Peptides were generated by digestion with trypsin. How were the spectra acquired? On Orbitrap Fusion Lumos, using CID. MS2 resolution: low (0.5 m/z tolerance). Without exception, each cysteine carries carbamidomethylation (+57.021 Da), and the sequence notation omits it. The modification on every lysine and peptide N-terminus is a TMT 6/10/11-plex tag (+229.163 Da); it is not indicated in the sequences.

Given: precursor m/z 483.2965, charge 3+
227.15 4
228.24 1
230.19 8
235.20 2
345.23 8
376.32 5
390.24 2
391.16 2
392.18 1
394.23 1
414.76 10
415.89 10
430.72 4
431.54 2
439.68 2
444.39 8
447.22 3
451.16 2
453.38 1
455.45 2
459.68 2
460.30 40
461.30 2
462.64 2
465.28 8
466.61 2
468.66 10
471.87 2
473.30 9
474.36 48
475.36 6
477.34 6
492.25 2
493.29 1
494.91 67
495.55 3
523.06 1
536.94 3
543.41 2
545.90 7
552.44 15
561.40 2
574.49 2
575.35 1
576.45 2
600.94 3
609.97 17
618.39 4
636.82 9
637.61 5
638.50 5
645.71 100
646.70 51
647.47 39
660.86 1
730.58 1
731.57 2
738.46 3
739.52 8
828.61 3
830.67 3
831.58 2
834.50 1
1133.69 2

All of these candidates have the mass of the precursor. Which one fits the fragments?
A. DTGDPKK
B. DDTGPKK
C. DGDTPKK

Best fit: B

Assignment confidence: 98%
Ions assigned: b1 at 345.23; y1 at 376.32; y4(2+) at 444.39; b2 at 460.30; b2+i at 461.30; y5(2+) at 494.91; b6(2+) at 536.94; y6(2+) at 552.44; b3 at 561.40; b4 at 618.39; y3 at 830.67; y3+i at 831.58